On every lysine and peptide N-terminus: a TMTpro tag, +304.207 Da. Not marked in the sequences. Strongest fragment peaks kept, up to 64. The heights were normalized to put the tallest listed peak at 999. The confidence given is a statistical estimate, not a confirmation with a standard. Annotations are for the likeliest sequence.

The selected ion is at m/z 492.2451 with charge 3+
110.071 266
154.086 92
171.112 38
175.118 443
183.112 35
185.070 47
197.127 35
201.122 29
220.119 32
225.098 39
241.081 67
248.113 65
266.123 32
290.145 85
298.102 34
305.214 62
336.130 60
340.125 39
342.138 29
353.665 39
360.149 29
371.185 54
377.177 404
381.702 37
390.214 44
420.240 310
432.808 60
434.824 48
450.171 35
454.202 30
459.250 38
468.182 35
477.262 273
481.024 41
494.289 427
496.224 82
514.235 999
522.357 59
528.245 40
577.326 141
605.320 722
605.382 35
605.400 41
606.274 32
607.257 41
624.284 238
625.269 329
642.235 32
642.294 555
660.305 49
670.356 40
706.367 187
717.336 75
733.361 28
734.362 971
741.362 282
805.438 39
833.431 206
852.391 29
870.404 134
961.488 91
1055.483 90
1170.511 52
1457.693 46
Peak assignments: 110.071 = imm(H) | 175.118 = y1 | 225.098 = int HS | 266.123 = int QH | 290.145 = y2 | 305.214 = cleaved tag | 340.125 = int HSD | 360.149 = y3-NH3 | 371.185 = y6++ | 377.177 = y3 | 420.240 = b1 | 459.250 = b2-H2O | 468.182 = int QHSD | 477.262 = b2 | 496.224 = y4-H2O | 514.235 = y4 | 528.245 = y9++ | 577.326 = a3 | 605.320 = b3 | 624.284 = y5-H2O | 625.269 = y5-NH3 | 642.294 = y5 | 706.367 = a4 | 717.336 = b4-NH3 | 734.362 = b4 | 741.362 = y6 | 805.438 = a5 | 833.431 = b5 | 852.391 = y7-H2O | 870.404 = y7 | 961.488 = b6 | 1055.483 = y9
Candidate: DGQEVQHSDR (prob. 99%)
Molecular formula: C53[13C]7H96N18[15N]2O23
Monoisotopic mass: 1473.7133 Da
Bond coverage: 9 of 9
Species: Mus musculus
Precursor neutral mass: 1473.713 Da

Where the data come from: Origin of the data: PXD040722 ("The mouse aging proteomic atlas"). The sample originates from Mus musculus. Proteins were digested with trypsin. MS used: Orbitrap Fusion Lumos.